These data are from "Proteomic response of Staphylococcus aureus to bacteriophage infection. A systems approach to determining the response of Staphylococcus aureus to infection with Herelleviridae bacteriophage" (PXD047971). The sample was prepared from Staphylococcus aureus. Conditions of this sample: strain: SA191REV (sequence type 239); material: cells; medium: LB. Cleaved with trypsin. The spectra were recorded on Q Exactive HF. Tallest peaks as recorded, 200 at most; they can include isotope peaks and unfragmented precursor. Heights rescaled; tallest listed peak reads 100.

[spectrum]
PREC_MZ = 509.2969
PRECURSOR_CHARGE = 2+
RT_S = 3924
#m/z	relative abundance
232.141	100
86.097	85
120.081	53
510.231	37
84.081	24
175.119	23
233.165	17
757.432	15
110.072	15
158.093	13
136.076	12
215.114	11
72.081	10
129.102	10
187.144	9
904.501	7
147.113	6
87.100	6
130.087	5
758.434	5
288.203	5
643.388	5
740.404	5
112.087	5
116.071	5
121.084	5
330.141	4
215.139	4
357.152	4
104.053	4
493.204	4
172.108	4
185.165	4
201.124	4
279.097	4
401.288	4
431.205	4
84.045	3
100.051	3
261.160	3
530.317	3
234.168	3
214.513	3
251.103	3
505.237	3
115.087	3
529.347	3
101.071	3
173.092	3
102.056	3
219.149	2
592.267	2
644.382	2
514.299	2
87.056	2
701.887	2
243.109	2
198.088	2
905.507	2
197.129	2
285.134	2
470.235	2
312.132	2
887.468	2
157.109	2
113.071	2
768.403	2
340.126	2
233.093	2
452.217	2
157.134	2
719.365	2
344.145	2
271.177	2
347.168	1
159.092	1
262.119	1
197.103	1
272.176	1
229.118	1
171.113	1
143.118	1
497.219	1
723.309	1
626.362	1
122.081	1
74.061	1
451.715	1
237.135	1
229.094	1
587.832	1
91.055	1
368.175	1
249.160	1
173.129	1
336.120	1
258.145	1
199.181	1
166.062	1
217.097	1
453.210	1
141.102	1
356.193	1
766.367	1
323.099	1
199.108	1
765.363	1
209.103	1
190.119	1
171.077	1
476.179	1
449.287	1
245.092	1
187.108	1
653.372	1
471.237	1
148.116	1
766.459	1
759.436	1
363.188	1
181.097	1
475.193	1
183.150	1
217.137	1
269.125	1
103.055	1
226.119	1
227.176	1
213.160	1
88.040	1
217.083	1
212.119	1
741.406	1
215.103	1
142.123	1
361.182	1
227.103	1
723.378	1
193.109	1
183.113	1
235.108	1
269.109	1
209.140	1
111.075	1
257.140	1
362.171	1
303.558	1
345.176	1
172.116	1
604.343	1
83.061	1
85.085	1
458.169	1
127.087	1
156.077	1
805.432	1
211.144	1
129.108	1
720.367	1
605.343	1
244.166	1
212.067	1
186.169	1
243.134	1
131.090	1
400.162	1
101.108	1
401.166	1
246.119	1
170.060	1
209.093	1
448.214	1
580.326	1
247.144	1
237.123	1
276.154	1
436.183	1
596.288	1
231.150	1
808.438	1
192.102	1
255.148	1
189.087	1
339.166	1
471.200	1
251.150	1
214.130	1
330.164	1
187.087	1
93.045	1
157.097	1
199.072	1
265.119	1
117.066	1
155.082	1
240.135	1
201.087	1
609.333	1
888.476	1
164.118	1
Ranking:
1) IFNNQLIR, very strong
Chemical formula: C46H76N14O12; Precursor error: +2.5 ppm; Share of listed intensity explained: 41%; Backbone bonds with an ion: 7 of 7; Neutral mass: 1016.579 Da
Ions assigned: 86.10 [L/I immonium], 120.08 [F immonium], 175.12 [y1], 233.17 [a2], 757.43 [y6], 158.09 [y1-NH3], 215.11 [internal NQ-CO], 904.50 [y7], 87.10 [L/I immonium isotope], 758.43 [y6 isotope], 288.20 [y2], 643.39 [y5], 740.40 [y6-NH3], 112.09 [R-NH3 immonium], 121.08 [F immonium isotope], 357.15 [internal NNQ], 401.29 [y3], 84.05 [Q-NH3 immonium], 261.16 [b2], 234.17 [a2 isotope], 529.35 [y4], 101.07 [Q immonium], 87.06 [N immonium], 243.11 [internal NQ], 905.51 [y7 isotope], 470.24 [internal NNQL], 887.47 [y7-NH3], 157.11 [y1-H2O], 271.18 [y2-NH3], 262.12 [internal FN], 626.36 [y5-NH3], 229.09 [internal NN], 199.18 [internal LI-CO], 356.19 [internal NQL], 471.24 [internal NNQL isotope], 759.44 [y6 2nd isotope], 227.18 [internal LI], 741.41 [y6-NH3 isotope], 888.48 [y7-NH3 isotope]